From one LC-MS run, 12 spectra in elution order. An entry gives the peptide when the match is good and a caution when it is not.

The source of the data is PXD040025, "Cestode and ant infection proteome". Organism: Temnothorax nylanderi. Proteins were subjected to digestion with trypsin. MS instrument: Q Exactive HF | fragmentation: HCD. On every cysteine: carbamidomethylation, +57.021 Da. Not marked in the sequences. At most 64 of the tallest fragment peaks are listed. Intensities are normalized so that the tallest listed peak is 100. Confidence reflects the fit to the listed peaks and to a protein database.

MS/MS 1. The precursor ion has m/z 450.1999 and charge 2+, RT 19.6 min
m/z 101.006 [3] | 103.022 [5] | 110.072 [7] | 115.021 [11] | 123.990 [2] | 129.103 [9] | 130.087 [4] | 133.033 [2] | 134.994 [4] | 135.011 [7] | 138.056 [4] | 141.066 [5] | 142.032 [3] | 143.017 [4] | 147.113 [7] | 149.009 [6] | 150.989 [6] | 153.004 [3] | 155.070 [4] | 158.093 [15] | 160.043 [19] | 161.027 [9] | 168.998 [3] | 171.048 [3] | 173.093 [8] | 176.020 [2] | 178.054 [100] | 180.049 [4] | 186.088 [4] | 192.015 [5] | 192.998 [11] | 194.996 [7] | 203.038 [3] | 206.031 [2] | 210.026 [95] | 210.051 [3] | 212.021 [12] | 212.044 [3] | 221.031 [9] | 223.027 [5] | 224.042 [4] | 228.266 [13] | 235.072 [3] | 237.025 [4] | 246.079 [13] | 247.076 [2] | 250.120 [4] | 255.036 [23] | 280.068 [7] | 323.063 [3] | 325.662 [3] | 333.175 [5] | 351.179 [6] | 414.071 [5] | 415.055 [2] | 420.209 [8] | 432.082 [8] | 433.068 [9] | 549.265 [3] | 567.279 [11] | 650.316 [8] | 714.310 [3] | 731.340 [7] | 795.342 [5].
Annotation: 158.093 a2 | 567.279 y5 | 129.103 y1-H2O | 420.209 y4 | 650.316 y6-CH4SO | 147.113 y1 | 333.175 y3 | 130.087 y1-NH3 | 186.088 b2 | 714.310 y6 | 549.265 y5-H2O
Shortlist:
#1 NAM[Oxidation]FSGEK: 0.90
Elemental formula: C37H58N10O14S

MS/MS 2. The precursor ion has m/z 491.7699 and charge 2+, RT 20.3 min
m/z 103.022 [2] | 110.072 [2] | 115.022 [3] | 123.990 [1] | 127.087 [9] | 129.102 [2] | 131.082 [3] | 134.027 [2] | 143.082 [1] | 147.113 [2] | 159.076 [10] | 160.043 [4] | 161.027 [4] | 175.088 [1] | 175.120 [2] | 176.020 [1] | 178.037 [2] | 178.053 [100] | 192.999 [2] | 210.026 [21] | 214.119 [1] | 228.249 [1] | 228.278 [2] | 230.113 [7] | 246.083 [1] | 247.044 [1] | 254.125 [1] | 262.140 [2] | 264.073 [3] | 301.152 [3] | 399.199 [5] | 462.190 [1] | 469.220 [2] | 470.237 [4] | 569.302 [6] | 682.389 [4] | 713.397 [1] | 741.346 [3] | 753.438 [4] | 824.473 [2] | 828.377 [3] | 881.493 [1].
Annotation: 159.076 b2 | 230.113 b3 | 569.302 y5 | 399.199 y3 | 682.389 y6 | 470.237 y4 | 131.082 a2 | 301.152 b4 | 129.102 y1-H2O | 110.072 H immonium | 262.140 y2 | 147.113 y1 | 824.473 y8 | 881.493 y9
Shortlist:
#1 TGAALVAHDK: 0.99
Elemental formula: C42H71N13O14

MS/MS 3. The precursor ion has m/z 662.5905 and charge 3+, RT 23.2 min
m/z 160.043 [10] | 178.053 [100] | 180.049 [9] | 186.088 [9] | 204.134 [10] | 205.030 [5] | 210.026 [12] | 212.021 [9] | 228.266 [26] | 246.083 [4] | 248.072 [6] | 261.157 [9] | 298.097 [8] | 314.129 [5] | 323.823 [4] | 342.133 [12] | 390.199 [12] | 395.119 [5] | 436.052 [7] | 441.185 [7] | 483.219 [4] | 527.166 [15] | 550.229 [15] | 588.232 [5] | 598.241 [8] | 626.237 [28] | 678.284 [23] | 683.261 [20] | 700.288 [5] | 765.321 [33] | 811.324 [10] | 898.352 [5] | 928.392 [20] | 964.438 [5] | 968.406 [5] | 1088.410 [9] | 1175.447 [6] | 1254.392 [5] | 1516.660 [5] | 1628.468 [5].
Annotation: 765.321 y8 | 626.237 b5 | 678.284 y7 | 928.392 y9 | 683.261 b6 | 527.166 b4 | 550.229 y5 | 390.199 y4 | 342.133 b6++ | 204.134 y2 | 811.324 b7 | 1088.410 y10 | 186.088 GQ internal | 598.241 a5 | 298.097 b2 | 248.072 SC internal | 1175.447 y11 | 898.352 b8 | 588.232 y11++ | 395.119 b3-H2O
Shortlist:
#1 HCDNVGQSCYSGACGEGK: 0.99
Elemental formula: C76H116N26O31S3

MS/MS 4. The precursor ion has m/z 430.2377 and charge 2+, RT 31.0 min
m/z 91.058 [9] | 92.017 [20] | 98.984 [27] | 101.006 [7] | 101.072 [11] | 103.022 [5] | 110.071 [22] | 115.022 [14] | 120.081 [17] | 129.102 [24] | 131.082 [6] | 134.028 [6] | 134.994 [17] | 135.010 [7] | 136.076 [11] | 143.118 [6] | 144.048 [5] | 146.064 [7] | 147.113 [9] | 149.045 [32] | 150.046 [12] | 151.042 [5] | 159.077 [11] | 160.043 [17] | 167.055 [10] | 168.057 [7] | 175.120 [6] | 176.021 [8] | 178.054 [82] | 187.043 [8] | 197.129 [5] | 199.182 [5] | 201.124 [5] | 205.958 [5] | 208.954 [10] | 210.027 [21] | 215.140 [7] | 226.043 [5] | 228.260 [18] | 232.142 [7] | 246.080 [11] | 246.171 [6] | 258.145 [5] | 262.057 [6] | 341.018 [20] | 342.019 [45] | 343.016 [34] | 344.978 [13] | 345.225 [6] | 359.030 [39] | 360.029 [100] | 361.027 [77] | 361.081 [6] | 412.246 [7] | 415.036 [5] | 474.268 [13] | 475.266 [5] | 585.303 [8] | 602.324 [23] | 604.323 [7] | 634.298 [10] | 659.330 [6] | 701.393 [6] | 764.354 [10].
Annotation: 602.324 y5 | 474.268 y4 | 159.077 b2 | 101.072 Q immonium | 585.303 y5-NH3 | 232.142 y2 | 701.393 y6 | 345.225 y3 | 175.120 y1 | 131.082 a2 | 258.145 b3
Shortlist:
#1 TGVQELGR: 0.90
Elemental formula: C35H62N12O13

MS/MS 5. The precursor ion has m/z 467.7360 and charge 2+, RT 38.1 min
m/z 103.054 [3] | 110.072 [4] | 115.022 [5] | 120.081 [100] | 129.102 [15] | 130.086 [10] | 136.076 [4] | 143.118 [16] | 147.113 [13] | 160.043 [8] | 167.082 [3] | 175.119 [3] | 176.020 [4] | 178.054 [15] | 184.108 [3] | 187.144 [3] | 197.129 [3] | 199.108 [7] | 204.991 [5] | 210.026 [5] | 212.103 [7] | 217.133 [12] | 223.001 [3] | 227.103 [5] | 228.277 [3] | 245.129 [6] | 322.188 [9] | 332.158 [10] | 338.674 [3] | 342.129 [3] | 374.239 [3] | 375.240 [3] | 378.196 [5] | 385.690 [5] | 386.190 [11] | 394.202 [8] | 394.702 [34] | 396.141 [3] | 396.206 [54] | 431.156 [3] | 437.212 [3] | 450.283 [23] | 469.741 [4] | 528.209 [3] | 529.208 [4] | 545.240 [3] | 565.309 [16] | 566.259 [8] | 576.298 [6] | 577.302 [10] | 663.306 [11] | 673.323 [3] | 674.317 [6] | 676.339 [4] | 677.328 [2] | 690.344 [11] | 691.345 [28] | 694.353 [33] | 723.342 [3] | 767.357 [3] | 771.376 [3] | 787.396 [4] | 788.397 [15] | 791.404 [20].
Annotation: 120.081 F immonium | 129.102 y1-H2O | 147.113 y1 | 217.133 a2 | 690.344 y6 | 130.086 y1-NH3 | 394.202 y7++ | 245.129 b2 | 576.298 y5 | 385.690 y7-NH3++ | 787.396 y7 | 374.239 y3 | 528.209 PNSDN internal | 673.323 y6-NH3
Shortlist:
#1 FPNSDNLK: 0.98
Elemental formula: C41H63N11O14

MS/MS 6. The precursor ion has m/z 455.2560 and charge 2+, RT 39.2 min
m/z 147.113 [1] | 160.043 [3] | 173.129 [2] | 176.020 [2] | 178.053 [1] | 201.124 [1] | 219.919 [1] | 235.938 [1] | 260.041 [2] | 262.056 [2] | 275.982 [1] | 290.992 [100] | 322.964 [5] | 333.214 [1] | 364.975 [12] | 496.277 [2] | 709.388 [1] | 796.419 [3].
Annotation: 796.419 y7 | 173.129 a2 | 496.277 y4 | 147.113 y1 | 709.388 y6 | 333.214 y3 | 201.124 b2
Shortlist:
#1 LSNVYSVK: 0.90
Elemental formula: C41H68N10O13

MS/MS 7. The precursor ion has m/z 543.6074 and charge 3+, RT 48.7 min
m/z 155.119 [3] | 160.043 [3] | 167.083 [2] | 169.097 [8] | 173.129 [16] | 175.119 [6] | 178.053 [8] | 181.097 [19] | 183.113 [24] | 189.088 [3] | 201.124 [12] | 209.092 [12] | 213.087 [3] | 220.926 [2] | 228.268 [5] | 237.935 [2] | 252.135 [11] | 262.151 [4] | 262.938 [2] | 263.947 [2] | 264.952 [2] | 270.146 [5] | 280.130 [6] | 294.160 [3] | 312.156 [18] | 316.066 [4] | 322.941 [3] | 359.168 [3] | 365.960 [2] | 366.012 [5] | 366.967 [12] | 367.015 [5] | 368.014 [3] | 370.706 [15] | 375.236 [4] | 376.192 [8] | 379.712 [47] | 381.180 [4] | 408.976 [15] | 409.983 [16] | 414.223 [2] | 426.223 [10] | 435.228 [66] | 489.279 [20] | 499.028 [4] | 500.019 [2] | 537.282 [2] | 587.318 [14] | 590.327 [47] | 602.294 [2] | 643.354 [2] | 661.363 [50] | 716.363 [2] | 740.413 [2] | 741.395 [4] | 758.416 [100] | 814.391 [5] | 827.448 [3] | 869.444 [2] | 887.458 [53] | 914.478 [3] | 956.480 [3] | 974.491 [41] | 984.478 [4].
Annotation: 587.318 y5 | 175.119 y1 | 814.391 b7 | 262.151 y2 | 375.236 y3 | 294.160 y5++ | 537.282 b5 | 716.363 y6
Shortlist:
#1 ATQHVYNVEPDLSR: 0.90
Elemental formula: C70H109N21O24

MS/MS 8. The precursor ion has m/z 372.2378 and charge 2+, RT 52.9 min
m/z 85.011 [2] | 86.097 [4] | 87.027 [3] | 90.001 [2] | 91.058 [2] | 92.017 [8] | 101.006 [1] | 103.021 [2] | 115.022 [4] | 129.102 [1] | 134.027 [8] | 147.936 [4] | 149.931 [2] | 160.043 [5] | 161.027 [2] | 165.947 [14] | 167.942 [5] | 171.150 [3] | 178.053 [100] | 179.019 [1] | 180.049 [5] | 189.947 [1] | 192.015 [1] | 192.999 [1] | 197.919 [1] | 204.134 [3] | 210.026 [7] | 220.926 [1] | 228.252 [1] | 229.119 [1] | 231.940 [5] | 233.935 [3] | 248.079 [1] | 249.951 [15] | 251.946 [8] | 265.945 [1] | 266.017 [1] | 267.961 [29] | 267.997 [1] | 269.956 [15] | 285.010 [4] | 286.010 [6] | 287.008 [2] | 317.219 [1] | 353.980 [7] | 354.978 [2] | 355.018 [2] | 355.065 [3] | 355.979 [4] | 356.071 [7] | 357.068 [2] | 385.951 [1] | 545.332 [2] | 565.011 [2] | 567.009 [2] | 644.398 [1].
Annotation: 86.097 L/I immonium | 171.150 a2 | 204.134 y2 | 545.332 y5 | 317.219 y3 | 129.102 y1-H2O | 644.398 y6
Shortlist:
#1 VVDLIGK: 0.80

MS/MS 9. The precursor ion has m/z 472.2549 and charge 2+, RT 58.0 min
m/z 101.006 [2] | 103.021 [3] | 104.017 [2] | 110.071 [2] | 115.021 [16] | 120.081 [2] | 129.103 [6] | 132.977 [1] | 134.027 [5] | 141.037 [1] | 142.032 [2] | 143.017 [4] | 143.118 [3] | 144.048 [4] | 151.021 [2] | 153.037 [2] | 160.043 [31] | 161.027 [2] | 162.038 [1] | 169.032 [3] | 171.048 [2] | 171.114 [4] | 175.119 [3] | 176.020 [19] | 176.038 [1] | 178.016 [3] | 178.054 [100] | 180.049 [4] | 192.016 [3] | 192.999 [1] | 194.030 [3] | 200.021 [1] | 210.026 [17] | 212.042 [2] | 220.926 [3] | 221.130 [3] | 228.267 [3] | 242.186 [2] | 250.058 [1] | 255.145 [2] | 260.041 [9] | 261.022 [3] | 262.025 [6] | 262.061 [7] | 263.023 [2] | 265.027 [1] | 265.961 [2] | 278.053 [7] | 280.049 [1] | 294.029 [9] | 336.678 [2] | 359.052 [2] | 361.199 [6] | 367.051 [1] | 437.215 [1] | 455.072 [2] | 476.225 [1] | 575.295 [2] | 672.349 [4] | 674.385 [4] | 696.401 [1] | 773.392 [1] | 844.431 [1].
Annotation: 361.199 y2 | 672.349 y5 | 171.114 b2 | 143.118 a2 | 175.119 y1 | 336.678 y5++ | 575.295 y4 | 476.225 y3 | 773.392 y6 | 844.431 y7
Shortlist:
#1 VATPVDWR: 0.90
Elemental formula: C43H66N12O12

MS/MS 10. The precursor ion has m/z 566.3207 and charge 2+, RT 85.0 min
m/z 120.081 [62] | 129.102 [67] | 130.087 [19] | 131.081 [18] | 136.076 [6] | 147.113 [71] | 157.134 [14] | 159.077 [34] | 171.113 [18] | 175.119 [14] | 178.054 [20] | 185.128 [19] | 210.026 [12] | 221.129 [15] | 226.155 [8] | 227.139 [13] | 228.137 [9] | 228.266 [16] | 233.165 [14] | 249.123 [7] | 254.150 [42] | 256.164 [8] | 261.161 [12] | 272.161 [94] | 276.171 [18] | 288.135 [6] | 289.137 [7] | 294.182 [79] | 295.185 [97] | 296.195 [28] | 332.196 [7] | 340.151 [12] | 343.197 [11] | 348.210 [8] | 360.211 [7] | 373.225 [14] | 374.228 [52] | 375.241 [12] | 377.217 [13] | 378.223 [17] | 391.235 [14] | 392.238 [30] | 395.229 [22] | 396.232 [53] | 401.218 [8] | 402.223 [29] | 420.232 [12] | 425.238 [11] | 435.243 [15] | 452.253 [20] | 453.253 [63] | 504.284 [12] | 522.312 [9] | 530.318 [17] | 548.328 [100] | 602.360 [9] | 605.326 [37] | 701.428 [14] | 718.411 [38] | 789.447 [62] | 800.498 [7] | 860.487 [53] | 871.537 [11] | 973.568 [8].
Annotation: 272.161 b3 | 789.447 y7 | 860.487 y8 | 254.150 b3-H2O | 718.411 y6 | 605.326 y5 | 159.077 b2 | 395.229 y7++ | 131.081 a2 | 175.119 y1 | 504.284 y4 | 375.241 y3 | 343.197 b4 | 256.164 ALA internal | 973.568 y9
Shortlist:
#1 SALAALTESLR: 0.99
Elemental formula: C48H86N14O17
From protein: Farnesol dehydrogenase-like (LOC112465571, A0A6J1R7Y3)
Position in protein: 168-178

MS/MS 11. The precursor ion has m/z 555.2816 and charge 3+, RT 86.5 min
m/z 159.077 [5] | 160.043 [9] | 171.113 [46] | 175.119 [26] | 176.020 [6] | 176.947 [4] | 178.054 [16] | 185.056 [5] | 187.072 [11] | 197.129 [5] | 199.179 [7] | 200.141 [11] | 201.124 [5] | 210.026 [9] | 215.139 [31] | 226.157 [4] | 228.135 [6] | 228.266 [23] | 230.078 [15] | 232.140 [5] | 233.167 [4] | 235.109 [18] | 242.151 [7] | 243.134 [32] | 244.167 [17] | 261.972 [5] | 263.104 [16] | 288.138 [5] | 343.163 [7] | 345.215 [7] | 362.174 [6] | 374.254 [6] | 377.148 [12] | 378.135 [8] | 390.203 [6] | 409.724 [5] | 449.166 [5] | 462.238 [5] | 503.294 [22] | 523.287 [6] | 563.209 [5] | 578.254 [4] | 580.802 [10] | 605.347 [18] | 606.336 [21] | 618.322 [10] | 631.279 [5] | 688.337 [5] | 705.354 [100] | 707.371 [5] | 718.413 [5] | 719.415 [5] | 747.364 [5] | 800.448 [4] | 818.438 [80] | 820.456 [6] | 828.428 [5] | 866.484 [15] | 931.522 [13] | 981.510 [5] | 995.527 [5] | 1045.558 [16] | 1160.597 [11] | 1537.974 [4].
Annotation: 705.354 y6 | 818.438 y7 | 171.113 b2 | 175.119 y1 | 503.294 y4 | 235.109 DF-CO internal | 1045.558 y9 | 263.104 DF internal | 230.078 DN internal | 931.522 y8 | 377.148 FDN internal | 1160.597 y10 | 187.072 AD internal | 200.141 AK internal | 618.322 y5 | 580.802 y10++ | 343.163 DNL internal | 242.151 b3 | 374.254 y3 | 523.287 y9++ | 228.135 NL internal | 201.124 IS internal | 409.724 y7++ | 747.364 y13++ | 159.077 AD-CO internal | 449.166 ADFD internal
Shortlist:
#1 GLADFDNLISDEAKR: 0.99
Elemental formula: C71H114N20O26
From protein: Ant venom allergen Sol i 2/4 domain-containing protein (DBV15_11912, A0A4S2KN37)
Position in protein: 55-69

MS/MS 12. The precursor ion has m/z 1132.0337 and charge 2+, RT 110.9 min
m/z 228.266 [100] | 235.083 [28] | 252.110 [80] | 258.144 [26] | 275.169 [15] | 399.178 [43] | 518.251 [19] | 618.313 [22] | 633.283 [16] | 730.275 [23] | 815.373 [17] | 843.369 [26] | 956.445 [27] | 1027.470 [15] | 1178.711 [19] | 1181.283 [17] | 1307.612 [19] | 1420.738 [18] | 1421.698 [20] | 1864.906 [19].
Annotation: 252.110 b2 | 399.178 b3 | 235.083 b2-NH3 | 956.445 b8 | 843.369 b7 | 258.144 y2-NH3 | 730.275 b6 | 618.313 y5 | 1864.906 y17 | 1307.612 y12 | 815.373 a7 | 275.169 y2 | 1027.470 b9
Shortlist:
#1 NHFSDEILATASDMIDDIQK: 0.90
Elemental formula: C96H151N25O36S